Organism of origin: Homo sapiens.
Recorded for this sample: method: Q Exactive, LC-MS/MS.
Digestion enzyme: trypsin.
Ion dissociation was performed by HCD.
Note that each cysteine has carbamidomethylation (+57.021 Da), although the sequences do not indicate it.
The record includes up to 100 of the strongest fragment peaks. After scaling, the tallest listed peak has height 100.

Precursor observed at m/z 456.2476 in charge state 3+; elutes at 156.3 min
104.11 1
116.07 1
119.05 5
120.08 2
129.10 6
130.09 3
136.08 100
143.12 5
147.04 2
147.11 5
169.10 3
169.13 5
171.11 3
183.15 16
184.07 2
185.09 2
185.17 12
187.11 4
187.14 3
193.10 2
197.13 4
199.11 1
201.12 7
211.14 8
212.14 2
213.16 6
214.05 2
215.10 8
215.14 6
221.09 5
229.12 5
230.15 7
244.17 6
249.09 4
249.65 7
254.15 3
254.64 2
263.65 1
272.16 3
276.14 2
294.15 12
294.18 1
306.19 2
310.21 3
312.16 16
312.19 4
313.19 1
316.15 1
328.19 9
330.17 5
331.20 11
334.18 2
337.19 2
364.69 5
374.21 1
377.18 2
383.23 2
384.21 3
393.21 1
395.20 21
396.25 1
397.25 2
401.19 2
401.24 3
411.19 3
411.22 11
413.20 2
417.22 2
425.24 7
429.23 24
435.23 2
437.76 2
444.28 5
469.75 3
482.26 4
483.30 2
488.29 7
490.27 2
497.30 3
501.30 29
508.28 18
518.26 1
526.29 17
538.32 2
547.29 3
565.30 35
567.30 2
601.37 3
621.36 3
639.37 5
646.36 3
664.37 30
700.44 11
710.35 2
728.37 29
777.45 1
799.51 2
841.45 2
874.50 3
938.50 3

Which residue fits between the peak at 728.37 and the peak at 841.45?
The separation is 113.08, consistent with leucine or isoleucine (L/I) at residue mass 113.08.

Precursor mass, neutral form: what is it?
With 1.00728 as the proton mass, (m/z − 1.00728) × 3 = 1365.721 Da.

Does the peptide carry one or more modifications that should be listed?
Yes, record oxidation on M11.

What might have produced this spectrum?
1. VDLTPIYGLTM[+15.9949]K, 0.99

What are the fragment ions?
- 147.11: y1
- 294.15: y2
- 395.20: y3
- 508.28: y4
- 254.64: y4++
- 565.30: y5
- 728.37: y6
- 364.69: y6++
- 841.45: y7
- 938.50: y8
- 469.75: y8++
- 215.10: b2
- 328.19: b3
- 429.23: b4
- 526.29: b5
- 639.37: b6
- 129.10: y1-H2O
- 130.09: y1-NH3
- 230.15: y2-CH4SO
- 276.14: y2-H2O
- 331.20: y3-CH4SO
- 377.18: y3-H2O
- 444.28: y4-CH4SO
- 490.27: y4-H2O
- 501.30: y5-CH4SO
- 547.29: y5-H2O
- 664.37: y6-CH4SO
- 710.35: y6-H2O
- 777.45: y7-CH4SO
- 874.50: y8-CH4SO
- 437.76: y8-CH4SO++
- 411.22: b4-H2O
- 621.36: b6-H2O
- 187.11: a2
- 401.24: a4
- 143.12: internal GL-CO
- 171.11: internal GL
- 183.15: internal PI-CO
- 187.14: internal LT-CO
- 193.10: internal YG-CO
- 197.13: internal LT-H2O
- 199.11: internal TP
- 201.12: internal DL-CO
- 211.14: internal PI
- 215.14: internal LT
- 221.09: internal YG
- 229.12: internal DL
- 249.09: internal TM[+15.9949]
- 254.15: internal GLT-H2O
- 272.16: internal GLT
- 294.18: internal LTP-H2O
- 312.16: internal DLT-H2O
- 312.19: internal LTP
- 330.17: internal DLT
- 334.18: internal IYG
- 374.21: internal PIY
- 435.23: internal YGLT
- 136.08: immonium Y

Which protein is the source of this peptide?
Cytochrome P450 1A2 (CYP1A2, P05177), residues 489 to 500.

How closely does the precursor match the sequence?
The calculated m/z is 456.2477, so the error is -0.3 ppm.

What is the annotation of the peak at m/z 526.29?
Ion b5 is the peak at m/z 526.29: the first 5 residues (VDLTP), charge 1+.

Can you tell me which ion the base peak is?
m/z 136.08, ion immonium Y, the immonium ion of tyrosine.